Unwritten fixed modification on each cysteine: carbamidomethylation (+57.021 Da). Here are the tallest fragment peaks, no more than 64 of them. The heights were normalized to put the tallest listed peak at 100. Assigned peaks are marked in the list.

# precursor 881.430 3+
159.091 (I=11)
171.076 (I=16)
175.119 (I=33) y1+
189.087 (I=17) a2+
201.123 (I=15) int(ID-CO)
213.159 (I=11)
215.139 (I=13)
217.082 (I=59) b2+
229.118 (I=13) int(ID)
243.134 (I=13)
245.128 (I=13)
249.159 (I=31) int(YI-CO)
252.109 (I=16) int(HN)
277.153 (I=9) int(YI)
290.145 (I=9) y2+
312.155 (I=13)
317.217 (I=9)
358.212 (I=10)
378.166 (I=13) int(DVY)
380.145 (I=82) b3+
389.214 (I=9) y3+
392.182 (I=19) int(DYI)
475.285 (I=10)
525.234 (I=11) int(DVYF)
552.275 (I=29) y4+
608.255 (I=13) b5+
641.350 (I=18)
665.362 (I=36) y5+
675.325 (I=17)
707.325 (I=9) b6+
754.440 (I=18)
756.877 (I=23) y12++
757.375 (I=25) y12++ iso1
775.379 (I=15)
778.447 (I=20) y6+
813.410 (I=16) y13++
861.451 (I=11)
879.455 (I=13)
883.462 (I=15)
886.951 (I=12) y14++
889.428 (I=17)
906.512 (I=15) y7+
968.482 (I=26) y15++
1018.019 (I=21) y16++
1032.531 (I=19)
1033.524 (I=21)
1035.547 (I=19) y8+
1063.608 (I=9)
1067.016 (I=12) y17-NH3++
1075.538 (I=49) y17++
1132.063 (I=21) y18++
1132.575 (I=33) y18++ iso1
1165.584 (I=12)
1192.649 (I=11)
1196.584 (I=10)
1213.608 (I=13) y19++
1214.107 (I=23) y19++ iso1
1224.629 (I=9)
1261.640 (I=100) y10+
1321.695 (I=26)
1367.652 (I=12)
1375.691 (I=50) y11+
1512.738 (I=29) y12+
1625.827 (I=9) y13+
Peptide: TDYIDVYFLHNPEEQLLYVDR (confidence 99%)
Mods: none; Elemental formula: C122H176N28O38; Calculated mass: 2641.2700 Da; Share of listed intensity explained: 72%; Protein: NADP-dependent oxidoreductase domain-containing protein (aq_323, O66660); Stretches of unproven order: T1-D2, P12-E13

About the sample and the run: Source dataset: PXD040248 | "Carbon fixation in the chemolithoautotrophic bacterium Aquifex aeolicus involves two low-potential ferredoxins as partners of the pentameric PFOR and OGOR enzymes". Taxon: Aquifex aeolicus. The sample: strain: VF5; material: cells; medium: SME mineral medium with thiosulfate under H2/CO2; time: late exponential phase; extract: total protein extract (5% SDS), S-Trap digestion. Proteins were subjected to digestion with trypsin. Setup: Q Exactive, HCD.